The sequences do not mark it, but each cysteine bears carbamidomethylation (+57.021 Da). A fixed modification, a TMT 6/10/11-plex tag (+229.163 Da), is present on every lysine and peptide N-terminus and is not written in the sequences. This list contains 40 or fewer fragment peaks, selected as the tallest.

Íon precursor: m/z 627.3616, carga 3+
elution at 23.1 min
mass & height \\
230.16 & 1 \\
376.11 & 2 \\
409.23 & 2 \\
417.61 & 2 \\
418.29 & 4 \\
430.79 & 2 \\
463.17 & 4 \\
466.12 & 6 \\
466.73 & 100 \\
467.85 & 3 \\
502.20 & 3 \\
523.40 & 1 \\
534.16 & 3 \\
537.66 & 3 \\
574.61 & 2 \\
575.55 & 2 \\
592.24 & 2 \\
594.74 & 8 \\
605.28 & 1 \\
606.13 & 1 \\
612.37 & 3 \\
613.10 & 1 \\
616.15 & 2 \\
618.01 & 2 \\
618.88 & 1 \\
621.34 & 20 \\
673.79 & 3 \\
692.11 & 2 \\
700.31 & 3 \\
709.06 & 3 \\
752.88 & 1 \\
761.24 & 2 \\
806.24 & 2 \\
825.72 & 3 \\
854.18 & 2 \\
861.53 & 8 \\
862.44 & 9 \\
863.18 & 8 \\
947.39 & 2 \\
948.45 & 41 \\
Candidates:
1. ETKN(deam)AANASASK (high)
Calculated monoisotopic mass: 1879.0619 Da
Precursor error: +0.5 ppm
Explained intensity: 63%
Cleavages seen: 6 of 11
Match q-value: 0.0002
Precursor neutral mass: 1879.063 Da
Order taken from the database: T2-N4, A8-S9, S11-K12
Peak labels:
463.17	y2
534.16	y3
692.11	y5
806.24	y6
948.45	y8
761.24	y11²⁺
466.73	b4²⁺
537.66	b6²⁺
594.74	b7²⁺
673.79	b9²⁺
700.31	b10-H2O²⁺

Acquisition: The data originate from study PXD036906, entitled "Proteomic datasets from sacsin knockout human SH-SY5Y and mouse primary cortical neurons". The biological material was derived from Mus musculus. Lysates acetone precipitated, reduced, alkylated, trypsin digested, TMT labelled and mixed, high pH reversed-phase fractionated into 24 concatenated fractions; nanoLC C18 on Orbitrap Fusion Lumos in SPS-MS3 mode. Peptides were generated by digestion with trypsin. Spectra were acquired by CID fragmentation. Fragment tolerance: 0.5 m/z.